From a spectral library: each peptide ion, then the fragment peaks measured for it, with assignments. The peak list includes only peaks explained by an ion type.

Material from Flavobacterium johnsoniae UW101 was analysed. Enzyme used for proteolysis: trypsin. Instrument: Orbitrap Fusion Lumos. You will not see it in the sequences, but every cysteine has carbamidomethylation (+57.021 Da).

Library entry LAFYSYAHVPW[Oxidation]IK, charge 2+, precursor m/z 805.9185
• 136.0748: 25 (imm. Y)
• 147.1118: 16 (y1)
• 157.1327: 20 (a2)
• 185.1274: 36 (b2)
• 191.1166: 6 (internal AF-CO)
• 209.1023: 7 (internal AH)
• 219.1115: 7 (internal AF)
• 237.1331: 5 (internal HV)
• 251.1012: 10 (internal YS)
• 260.1953: 14 (y2)
• 272.1386: 9 (internal PW[Oxidation]-CO)
• 283.1427: 21 (internal FY-CO)
• 300.1330: 33 (internal PW[Oxidation])
• 308.1714: 7 (internal AHV)
• 311.1378: 7 (internal FY)
• 332.1954: 13 (b3)
• 372.1632: 9 (internal YAH)
• 413.2163: 18 (internal PW[Oxidation]I)
• 444.2596: 11 (y3-H2O)
• 459.1965: 15 (internal SYAH)
• 462.2697: 11 (y3)
• 541.3093: 18 (y4-H2O)
• 559.3211: 100 (y4)
• 658.3901: 8 (y5)
• 866.4897: 8 (y7)
• 953.4473: 8 (b8)
• 1052.5148: 7 (b9)
• 1116.5721: 11 (y9)
• 1149.5718: 7 (b10)
• 1279.6465: 10 (y10)
Assignment confidence: 0.90

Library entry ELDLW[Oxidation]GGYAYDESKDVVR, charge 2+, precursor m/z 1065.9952
• 159.0907: 7 (imm. W)
• 175.1179: 34 (y1)
• 201.1221: 19 (internal LD-CO)
• 215.1380: 28 (a2)
• 225.1222: 34 (b2-H2O)
• 229.1170: 10 (internal LD)
• 243.1329: 13 (b2)
• 260.1014: 11 (internal W[Oxidation]G)
• 274.1861: 14 (y2)
• 278.1118: 8 (internal GGY)
• 292.1276: 6 (internal GYA)
• 316.1644: 9 (internal LW[Oxidation])
• 340.1487: 75 (b3-H2O)
• 349.1494: 6 (internal GGYA)
• 358.1592: 58 (b3)
• 373.2540: 58 (y3)
• 431.1911: 5 (internal DLW[Oxidation])
• 453.2338: 4 (b4-H2O)
• 488.2812: 20 (y4)
• 616.3757: 10 (y5)
• 703.4063: 36 (y6)
• 729.8434: 11 (y13++)
• 769.3479: 6 (b7-H2O)
• 814.4378: 15 (y7-H2O)
• 821.8766: 18 (y14-H2O++)
• 832.4481: 72 (y7)
• 930.4526: 10 (y8-NH3)
• 947.4738: 37 (y8)
• 1110.5358: 51 (y9)
• 1181.5728: 61 (y10)
• 1344.6368: 19 (y11)
• 1345.6350: 20 (y11 isotope)
• 1401.6573: 41 (y12)
• 1440.6726: 8 (y13-H2O)
• 1441.6544: 11 (y13-NH3)
• 1458.6758: 100 (y13)
• 1642.7386: 16 (y14-H2O)
• 1643.7437: 18 (y14-H2O isotope)
• 1660.7499: 38 (y14)
• 1773.8202: 5 (y15)
Assignment confidence: 0.90

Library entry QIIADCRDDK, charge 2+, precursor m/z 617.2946
• 129.1012: 35 (y1-H2O)
• 130.0852: 10 (y1-NH3)
• 147.1117: 23 (y1)
• 214.1537: 81 (a2)
• 224.1382: 25 (b2-H2O)
• 225.1220: 6 (b2-NH3)
• 242.1486: 31 (b2)
• 245.1117: 4 (y2-NH3)
• 262.1380: 24 (y2)
• 300.1540: 5 (internal IAD)
• 337.2214: 8 (b3-H2O)
• 338.2059: 17 (b3-NH3)
• 347.1499: 7 (y5++)
• 355.2320: 6 (b3)
• 432.1628: 7 (internal DCR)
• 440.1810: 10 (y7++)
• 496.7248: 10 (y8++)
• 535.2358: 10 (b9-H2O++)
• 544.2428: 19 (b9++)
• 547.1884: 5 (internal DCRD)
• 608.2906: 46 (prec-H2O++)
• 608.7869: 61 (prec-NH3++)
• 683.3079: 11 (b6-H2O)
• 693.2939: 50 (y5)
• 790.3172: 7 (y6-H2O)
• 808.3203: 39 (y6)
• 861.3436: 8 (y7-H2O)
• 862.3335: 6 (y7-NH3)
• 879.3571: 79 (y7)
• 955.4276: 16 (b8-NH3)
• 972.4515: 6 (b8)
• 974.4266: 7 (y8-H2O)
• 975.4163: 8 (y8-NH3)
• 992.4402: 100 (y8)
• 1070.4513: 6 (b9-NH3)
Assignment confidence: 0.99